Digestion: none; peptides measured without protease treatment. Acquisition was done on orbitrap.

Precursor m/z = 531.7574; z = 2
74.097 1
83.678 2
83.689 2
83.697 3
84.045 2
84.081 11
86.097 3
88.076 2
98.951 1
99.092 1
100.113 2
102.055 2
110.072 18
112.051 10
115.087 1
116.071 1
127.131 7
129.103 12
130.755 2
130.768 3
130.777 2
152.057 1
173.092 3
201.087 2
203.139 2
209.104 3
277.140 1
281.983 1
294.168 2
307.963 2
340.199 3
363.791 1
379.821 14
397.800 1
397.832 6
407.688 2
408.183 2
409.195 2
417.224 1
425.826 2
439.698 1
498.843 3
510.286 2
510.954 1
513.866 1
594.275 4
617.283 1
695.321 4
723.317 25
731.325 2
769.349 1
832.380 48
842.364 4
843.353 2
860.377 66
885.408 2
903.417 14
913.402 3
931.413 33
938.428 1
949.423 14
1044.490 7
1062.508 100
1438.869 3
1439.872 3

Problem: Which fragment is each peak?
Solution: y2 +AL 203.139, y3 +H 340.199, y7 769.349, b2 +HR 294.168, b3 +D 409.195, b5 +GQ 594.275, b6 +E 723.317, b7 +H 860.377, b8 +A 931.413, b2-NH3 277.140, b7-H2O 842.364, b7-NH3 843.353, b8-H2O 913.402, a6 695.321, a7 832.380, a8 903.417, prec 1062.508, E-H2O immonium 84.045, L/I immonium 86.097, E immonium 102.055, H immonium 110.072

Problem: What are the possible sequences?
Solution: HRDGQEHAL (near certain, 99%)

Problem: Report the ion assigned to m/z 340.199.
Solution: Ion: y3. m/z: 340.199. Corresponds to the last 3 residues (HAL), charge 1+.

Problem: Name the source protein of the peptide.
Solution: Disintegrin and metalloproteinase domain-containing protein 28 (ADAM28, Q9UKQ2), residues 147 to 155.